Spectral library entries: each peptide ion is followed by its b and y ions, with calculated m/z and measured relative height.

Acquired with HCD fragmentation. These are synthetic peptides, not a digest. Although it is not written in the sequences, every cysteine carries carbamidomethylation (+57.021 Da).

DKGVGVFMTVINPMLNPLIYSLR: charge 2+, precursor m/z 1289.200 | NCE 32
861.519 ... 1000 [y7]
538.298 ... 810 [y4]
975.562 ... 554 [y8]
556.309 ... 493 [b6]
375.235 ... 273 [y3]
1088.646 ... 260 [y9]
400.219 ... 256 [b4]
651.382 ... 248 [y5]
703.377 ... 215 [b7]
175.119 ... 171 [y1]
457.241 ... 164 [b5]
301.151 ... 133 [b3]
1875.023 ... 132 [y16]
288.203 ... 111 [y2]
244.129 ... 86 [b2]

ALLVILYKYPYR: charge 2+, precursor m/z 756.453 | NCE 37
298.213 ... 1000 [b3]
185.128 ... 868 [b2]
1002.541 ... 678 [y7]
889.457 ... 644 [y6]
1115.625 ... 600 [y8]
397.281 ... 354 [b4]
598.298 ... 324 [y4]
726.393 ... 303 [y5]
435.235 ... 272 [y3]
1214.693 ... 260 [y9]
175.119 ... 167 [y1]
1327.777 ... 96 [y10]
510.365 ... 78 [b5]
558.316 ... 41 [y8 2+]
501.774 ... 41 [y7 2+]
445.232 ... 27 [y6 2+]
338.182 ... 18 [y2]
664.392 ... 16 [y10 2+]
607.850 ... 10 [y9 2+]
623.449 ... 7 [b6]

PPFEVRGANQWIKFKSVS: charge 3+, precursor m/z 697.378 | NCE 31
997.036 ... 1000 [y17 2+]
641.820 ... 619 [b11 2+]
762.410 ... 503 [b13 2+]
548.780 ... 464 [b10 2+]
695.409 ... 437 [y6]
420.245 ... 391 [y4]
835.944 ... 340 [b14 2+]
567.314 ... 282 [y5]
195.113 ... 265 [b2]
106.050 ... 231 [y1]
899.991 ... 227 [b15 2+]
874.976 ... 185 [y15 2+]
205.118 ... 170 [y2]
943.507 ... 144 [b16 2+]
810.454 ... 136 [y14 2+]
471.224 ... 121 [b4]
484.751 ... 116 [b9 2+]

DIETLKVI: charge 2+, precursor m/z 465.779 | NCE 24
702.440 ... 1000 [y6]
229.118 ... 536 [b2]
573.397 ... 334 [y5]
799.456 ... 237 [b7]
132.102 ... 218 [y1]
359.265 ... 168 [y3]
231.170 ... 123 [y2]
472.349 ... 109 [y4]
358.161 ... 107 [b3]
459.209 ... 70 [b4]
572.293 ... 52 [b5]
700.388 ... 38 [b6]
351.723 ... 32 [y6 2+]
408.265 ... 21 [y7 2+]
350.697 ... 16 [b6 2+]
400.232 ... 7 [b7 2+]

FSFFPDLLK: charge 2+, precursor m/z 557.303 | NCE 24
879.497 ... 1000 [y7]
585.361 ... 777 [y5]
235.108 ... 569 [b2]
732.429 ... 564 [y6]
966.529 ... 438 [y8]
382.176 ... 138 [b3]
440.252 ... 123 [y7 2+]
147.113 ... 44 [y1]
373.281 ... 42 [y3]
529.245 ... 39 [b4]
260.197 ... 28 [y2]
483.768 ... 23 [y8 2+]
488.308 ... 20 [y4]
366.718 ... 12 [y6 2+]
293.184 ... 9 [y5 2+]
854.408 ... 7 [b7]
741.324 ... 4 [b6]
626.297 ... 3 [b5]

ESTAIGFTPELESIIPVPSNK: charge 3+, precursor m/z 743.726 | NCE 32
445.241 ... 1000 [y4]
641.362 ... 792 [y6]
147.113 ... 390 [y1]
711.896 ... 208 [y13 2+]
389.167 ... 179 [b4]
217.082 ... 148 [b2]
261.156 ... 145 [y2]
754.446 ... 142 [y7]
1422.784 ... 125 [y13]
1083.604 ... 117 [y10]
1196.688 ... 86 [y11]
318.130 ... 81 [b3]